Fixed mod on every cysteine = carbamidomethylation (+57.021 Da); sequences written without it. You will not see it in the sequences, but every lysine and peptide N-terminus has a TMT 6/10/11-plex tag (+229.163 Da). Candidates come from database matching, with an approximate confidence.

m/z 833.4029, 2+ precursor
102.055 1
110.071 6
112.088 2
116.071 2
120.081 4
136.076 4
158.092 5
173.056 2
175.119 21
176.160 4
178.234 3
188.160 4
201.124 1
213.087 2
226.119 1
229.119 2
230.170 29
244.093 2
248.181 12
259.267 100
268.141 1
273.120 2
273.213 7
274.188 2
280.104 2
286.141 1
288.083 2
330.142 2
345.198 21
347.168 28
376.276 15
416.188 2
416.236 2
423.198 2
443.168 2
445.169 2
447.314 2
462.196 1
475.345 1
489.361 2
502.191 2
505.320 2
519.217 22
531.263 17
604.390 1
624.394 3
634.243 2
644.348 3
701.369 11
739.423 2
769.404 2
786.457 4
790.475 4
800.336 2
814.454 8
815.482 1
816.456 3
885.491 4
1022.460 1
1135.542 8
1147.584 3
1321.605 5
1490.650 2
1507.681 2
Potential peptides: {"N(deam)ADLGLAFDGDGDR": 0.50, "N(deam)ADIGLAFDGDGDR": 0.50}
Neutral mass: 1664.791 Da
Annotation, assuming the first:
112.088,imm. R-17
120.081,imm. F
158.092,y1-17
173.056,int DG
175.119,y1
201.124,int DL-28
229.119,int DL
230.170,whole tag
273.120,y2-17
286.141,int DLG
288.083,int DGD
330.142,y3-17
345.198,b1
347.168,y3
416.236,b2
445.169,y4-17
462.196,y4
502.191,y5-17
519.217,y5
531.263,b3
634.243,y6
644.348,b4
701.369,b5
786.457,a6
814.454,b6
885.491,b7
1022.460,y10
1135.542,y11
1147.584,b9
1321.605,y13

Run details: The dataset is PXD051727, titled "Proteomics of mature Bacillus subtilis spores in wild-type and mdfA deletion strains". Sample from Bacillus subtilis PY79. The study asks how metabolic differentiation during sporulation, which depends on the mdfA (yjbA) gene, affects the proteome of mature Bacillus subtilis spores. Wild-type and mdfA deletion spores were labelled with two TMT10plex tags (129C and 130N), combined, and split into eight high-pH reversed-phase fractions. Cleaved with trypsin. MS used: Orbitrap Fusion.